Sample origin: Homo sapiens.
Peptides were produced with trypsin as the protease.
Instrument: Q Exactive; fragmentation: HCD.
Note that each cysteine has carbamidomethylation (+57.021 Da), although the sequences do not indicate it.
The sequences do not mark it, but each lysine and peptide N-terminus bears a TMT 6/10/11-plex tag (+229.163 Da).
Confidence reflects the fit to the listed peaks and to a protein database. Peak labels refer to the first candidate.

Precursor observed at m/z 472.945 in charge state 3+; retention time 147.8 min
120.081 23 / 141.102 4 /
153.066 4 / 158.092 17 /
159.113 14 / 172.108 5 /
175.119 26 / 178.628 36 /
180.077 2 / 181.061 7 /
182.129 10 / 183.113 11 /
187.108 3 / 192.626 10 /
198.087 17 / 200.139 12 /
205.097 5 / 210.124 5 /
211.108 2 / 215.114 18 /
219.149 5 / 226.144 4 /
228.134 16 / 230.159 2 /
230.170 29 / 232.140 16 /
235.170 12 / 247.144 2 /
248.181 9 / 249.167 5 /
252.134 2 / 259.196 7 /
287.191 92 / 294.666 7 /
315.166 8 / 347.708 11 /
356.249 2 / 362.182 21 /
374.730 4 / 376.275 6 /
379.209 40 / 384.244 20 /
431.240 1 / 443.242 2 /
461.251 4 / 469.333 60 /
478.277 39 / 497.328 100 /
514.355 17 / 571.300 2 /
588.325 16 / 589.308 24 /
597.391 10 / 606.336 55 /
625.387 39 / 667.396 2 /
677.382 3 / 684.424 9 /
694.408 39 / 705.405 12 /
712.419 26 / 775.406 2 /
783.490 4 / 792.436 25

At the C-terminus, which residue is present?
Arginine, written R.

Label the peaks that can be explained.
175.119: y1
232.140: y2
379.209: y3
478.277: y4
606.336: y5
705.405: y6
792.436: y7
287.191: b1
384.244: b2
497.328: b3
625.387: b4
712.419: b5
158.092: y1-NH3
215.114: y2-NH3
362.182: y3-NH3
461.251: y4-NH3
589.308: y5-NH3
775.406: y7-NH3
694.408: b5-H2O
259.196: a1
356.249: a2
469.333: a3
597.391: a4
684.424: a5
159.113: SV-CO internal
187.108: SV internal
200.139: VQ-CO internal
205.097: FG internal
219.149: VF-CO internal
228.134: VQ internal
247.144: VF internal
315.166: QSV internal
120.081: imm. F
230.170: intact tag

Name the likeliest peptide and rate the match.
GPLQSVQVFGR
Confidence: firm

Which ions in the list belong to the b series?
b1, b2, b3, b4 and b5.